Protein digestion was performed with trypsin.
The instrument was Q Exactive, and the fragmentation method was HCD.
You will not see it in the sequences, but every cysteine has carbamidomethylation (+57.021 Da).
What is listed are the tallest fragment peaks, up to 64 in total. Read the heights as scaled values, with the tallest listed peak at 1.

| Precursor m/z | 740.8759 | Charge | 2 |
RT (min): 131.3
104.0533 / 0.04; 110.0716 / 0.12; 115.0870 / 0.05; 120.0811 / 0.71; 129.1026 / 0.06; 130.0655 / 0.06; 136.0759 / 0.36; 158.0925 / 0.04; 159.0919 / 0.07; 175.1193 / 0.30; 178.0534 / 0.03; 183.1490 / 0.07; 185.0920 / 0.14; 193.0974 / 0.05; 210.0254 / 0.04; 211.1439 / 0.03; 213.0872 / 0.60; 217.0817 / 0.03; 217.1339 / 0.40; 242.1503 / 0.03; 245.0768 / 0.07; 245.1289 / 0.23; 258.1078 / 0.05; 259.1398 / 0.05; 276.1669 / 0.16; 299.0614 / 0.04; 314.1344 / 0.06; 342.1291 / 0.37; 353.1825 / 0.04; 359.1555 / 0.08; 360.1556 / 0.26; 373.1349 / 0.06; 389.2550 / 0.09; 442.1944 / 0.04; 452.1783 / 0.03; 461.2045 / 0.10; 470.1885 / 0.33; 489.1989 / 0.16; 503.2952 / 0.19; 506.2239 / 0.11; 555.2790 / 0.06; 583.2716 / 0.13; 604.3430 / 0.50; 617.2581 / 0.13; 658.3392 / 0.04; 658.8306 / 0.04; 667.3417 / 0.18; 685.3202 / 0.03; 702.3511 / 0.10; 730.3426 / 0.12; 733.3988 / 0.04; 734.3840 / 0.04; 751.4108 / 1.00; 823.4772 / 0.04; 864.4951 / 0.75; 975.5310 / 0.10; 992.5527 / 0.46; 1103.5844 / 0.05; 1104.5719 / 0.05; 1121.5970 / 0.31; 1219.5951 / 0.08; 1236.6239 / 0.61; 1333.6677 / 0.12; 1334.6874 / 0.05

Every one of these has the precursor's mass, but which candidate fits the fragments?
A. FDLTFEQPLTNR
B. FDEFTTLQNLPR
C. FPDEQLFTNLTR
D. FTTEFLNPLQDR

Choice C (FPDEQLFTNLTR).

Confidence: 99%
Explained peaks: 175.1193 is y1 +R, 276.1669 is y2 +T, 389.2550 is y3 +L, 503.2952 is y4 +N, 604.3430 is y5 +T, 751.4108 is y6 +F, 864.4951 is y7 +L, 992.5527 is y8 +Q, 1121.5970 is y9 +E, 1236.6239 is y10 +D, 1333.6677 is y11 +P, 667.3417 is y11(2+), 245.1289 is b2 +FP, 360.1556 is b3 +D, 489.1989 is b4 +E, 617.2581 is b5 +Q, 730.3426 is b6 +L, 158.0925 is y1-17, 259.1398 is y2-17, 733.3988 is y6-18, 734.3840 is y6-17, 975.5310 is y8-17, 1103.5844 is y9-18, 1104.5719 is y9-17, 1219.5951 is y10-17, 658.3392 is y11-18(2+), 658.8306 is y11-17(2+), 217.1339 is a2, 461.2045 is a4, 702.3511 is a6, 185.0920 is int. PD-28, 213.0872 is int. PD, 217.0817 is int. DE-28, 242.1503 is int. QL, 245.0768 is int. DE, 258.1078 is int. EQ, 342.1291 is int. PDE, 373.1349 is int. DEQ, 470.1885 is int. PDEQ, 583.2716 is int. PDEQL, 120.0811 is immonium F